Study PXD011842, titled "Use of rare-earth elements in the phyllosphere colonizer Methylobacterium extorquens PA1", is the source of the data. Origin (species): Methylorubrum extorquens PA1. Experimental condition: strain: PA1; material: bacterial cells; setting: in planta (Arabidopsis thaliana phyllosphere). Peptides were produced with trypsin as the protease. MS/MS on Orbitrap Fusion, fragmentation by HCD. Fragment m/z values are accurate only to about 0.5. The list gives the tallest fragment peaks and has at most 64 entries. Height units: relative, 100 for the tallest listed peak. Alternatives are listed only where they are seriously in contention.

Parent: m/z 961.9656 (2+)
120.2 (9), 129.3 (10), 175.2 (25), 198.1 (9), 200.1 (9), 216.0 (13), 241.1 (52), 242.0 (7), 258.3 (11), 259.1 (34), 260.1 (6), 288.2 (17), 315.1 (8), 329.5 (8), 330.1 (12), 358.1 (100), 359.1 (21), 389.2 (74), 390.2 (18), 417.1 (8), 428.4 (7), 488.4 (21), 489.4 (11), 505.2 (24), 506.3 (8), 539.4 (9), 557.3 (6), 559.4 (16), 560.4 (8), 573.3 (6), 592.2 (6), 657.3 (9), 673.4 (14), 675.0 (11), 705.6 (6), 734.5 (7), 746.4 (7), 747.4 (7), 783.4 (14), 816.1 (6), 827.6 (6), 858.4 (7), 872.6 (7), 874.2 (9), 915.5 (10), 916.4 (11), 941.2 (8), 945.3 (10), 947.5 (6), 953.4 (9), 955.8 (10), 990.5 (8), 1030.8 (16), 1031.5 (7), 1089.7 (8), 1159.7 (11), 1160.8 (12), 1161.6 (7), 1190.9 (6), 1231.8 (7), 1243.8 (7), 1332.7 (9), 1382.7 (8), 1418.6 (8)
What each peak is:
- 175.2: y1 +R
- 288.2: y2 +I
- 389.2: y3 +T
- 488.4: y4 +V
- 559.4: y5 +A
- 673.4: y6 +N
- 915.5: y8 +NQ
- 1159.7: y10 +ED
- 259.1: b2 +(carb)-SQ
- 358.1: b3 +V
- 505.2: b4 +F
- 592.2: b5 +S
- 241.1: b2-18
- 746.4: b7-18
- 990.5: b9-18
- 330.1: a3
- 783.4: y7-18 or y14^2
- 1418.6: y13 or b13-17
- 120.2: imm(F)
- 359.1: b3 M+1
- 390.2: y3 M+1
- 506.3: b4 M+1
- 560.4: y5 M+1
Peptide matches: {"(carb)-SQVFSTAEDNQNAVTIR": 0.90}
Modifications: carbamylation on the N-terminus; Elemental formula: C79H127N25O31; Mass error: +1.9 ppm; Matched intensity: 60%; Backbone bonds with an ion: 12 of 16; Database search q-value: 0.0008; Source protein: Chaperone protein DnaK (dnaK, A9W6R7); Protein positions: 418-434; Species: Methylorubrum extorquens; Measured neutral mass: 1921.917 Da